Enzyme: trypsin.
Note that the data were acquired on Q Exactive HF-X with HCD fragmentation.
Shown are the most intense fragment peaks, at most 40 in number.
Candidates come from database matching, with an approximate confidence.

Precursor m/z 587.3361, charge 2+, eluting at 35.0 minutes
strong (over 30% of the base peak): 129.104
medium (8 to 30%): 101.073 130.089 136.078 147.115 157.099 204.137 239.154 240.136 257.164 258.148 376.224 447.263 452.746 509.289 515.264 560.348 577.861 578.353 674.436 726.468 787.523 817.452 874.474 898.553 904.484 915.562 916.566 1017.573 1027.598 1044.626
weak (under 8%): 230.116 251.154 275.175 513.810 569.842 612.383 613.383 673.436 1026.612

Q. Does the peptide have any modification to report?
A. No, none to report.

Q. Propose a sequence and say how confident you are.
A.
* GVISEDKIQGK (prob. 99%)

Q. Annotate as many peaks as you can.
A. 101.073 imm(Q), 129.104 a2, 130.089 y1-NH3, 147.115 y1, 157.099 b2, 204.137 y2, 452.746 y8(2+), 509.289 y9(2+), 817.452 y7, 904.484 y8, 1017.573 y9

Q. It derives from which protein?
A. Aldehyde-alcohol dehydrogenase (adhE, A0AB35G039, Leuconostoc gelidum), residues 108 to 118.

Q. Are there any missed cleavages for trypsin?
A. The chain stayed uncut after K7, which makes 1.

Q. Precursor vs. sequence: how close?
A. m/z (calc) = 587.3273; error = +14.9 ppm.

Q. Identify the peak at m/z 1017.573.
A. The peak at m/z 1017.573 is y9: the last 9 residues (ISEDKIQGK), charge 1+.